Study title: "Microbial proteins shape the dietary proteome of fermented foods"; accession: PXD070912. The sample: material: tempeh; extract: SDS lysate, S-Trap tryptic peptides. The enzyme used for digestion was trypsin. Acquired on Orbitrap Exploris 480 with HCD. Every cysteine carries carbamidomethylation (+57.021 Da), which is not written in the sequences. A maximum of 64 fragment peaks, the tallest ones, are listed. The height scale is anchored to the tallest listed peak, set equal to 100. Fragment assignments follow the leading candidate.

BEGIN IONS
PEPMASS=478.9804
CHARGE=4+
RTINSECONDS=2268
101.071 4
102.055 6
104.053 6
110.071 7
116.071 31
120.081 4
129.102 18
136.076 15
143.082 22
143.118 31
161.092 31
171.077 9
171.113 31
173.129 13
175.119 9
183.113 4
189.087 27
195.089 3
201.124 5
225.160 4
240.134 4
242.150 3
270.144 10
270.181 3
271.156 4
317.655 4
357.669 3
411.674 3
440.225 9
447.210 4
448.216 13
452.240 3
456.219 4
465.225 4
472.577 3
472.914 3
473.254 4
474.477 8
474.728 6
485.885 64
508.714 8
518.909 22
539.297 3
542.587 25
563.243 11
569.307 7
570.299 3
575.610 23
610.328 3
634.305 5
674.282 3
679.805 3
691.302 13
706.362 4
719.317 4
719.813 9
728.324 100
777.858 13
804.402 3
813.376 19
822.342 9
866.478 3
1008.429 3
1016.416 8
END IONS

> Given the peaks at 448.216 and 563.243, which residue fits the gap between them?
The residue matching the gap of 115.027 is aspartate (D), residue mass 115.027.

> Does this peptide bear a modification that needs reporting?
Yes: deamidation on N9.

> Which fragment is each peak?
101.07: Q immonium; 102.06: E immonium; 104.05: M immonium; 110.07: H immonium; 143.12: int. VA-CO; 161.09: a_2; 171.08: b_2-H2O; 171.11: int. VA; 173.13: int. TV-CO; 175.12: y_1; 183.11: int. TV-H2O; 189.09: b_2; 195.09: int. GH; 201.12: int. TV; 270.14: b_3-H2O; 270.18: int. VAV; 411.67: y_7 2+; 440.23: int. PARN(+0.98); 448.22: y_4; 474.48: precursor-H2O 4+; 474.73: precursor-NH3 4+; 485.89: y_13 3+; 508.71: y_9 2+; 518.91: y_14 3+; 542.59: y_15 3+; 563.24: y_5; 575.61: y_16 3+; 634.31: int. PARN(+0.98)GH; 691.30: y_6; 719.32: y_13-H2O 2+; 719.81: y_13-NH3 2+; 728.32: y_13 2+; 777.86: y_14 2+; 813.38: y_15 2+; 822.34: y_7; 1016.42: y_9

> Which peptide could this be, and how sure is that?
STVAVPARN(+0.98)GHMQDGSER
Chance of being right: 0.95
Runners-up: none